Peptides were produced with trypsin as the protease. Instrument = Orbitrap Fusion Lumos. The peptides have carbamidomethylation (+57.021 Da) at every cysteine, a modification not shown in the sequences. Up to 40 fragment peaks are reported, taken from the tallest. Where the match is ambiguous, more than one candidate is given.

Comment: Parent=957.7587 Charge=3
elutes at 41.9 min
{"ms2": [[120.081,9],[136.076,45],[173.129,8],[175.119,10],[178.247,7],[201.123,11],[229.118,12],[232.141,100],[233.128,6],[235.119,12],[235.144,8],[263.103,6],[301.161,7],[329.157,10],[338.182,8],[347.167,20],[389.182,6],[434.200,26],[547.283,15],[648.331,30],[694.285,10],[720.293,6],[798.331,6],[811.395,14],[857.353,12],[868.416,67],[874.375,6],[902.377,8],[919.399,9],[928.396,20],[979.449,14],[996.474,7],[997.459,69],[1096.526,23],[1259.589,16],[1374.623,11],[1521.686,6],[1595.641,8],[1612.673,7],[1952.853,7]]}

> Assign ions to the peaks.
120.08 immonium F; 136.08 immonium Y; 175.12 y1; 201.12 a2; 229.12 b2; 232.14 y2; 235.12 internal-PH; 263.10 internal-FD; 329.16 y3-H2O; 347.17 y3; 434.20 y4; 547.28 y5; 648.33 y6; 694.29 internal-PNGYFD; 798.33 b14-NH3^2+; 811.40 y7; 868.42 y8; 902.38 b8-NH3; 919.40 b8; 979.45 y9-H2O; 997.46 y9; 1096.53 y10; 1259.59 y11; 1374.62 y12; 1521.69 y13; 1595.64 b14-NH3; 1612.67 b14; 1952.85 y17

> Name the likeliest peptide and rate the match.
LDNNNNPHPNGYFDYVEGYTISN[Deamidated]GR
Confidence in the match: 0.99

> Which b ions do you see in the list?
b2, b8 and b14.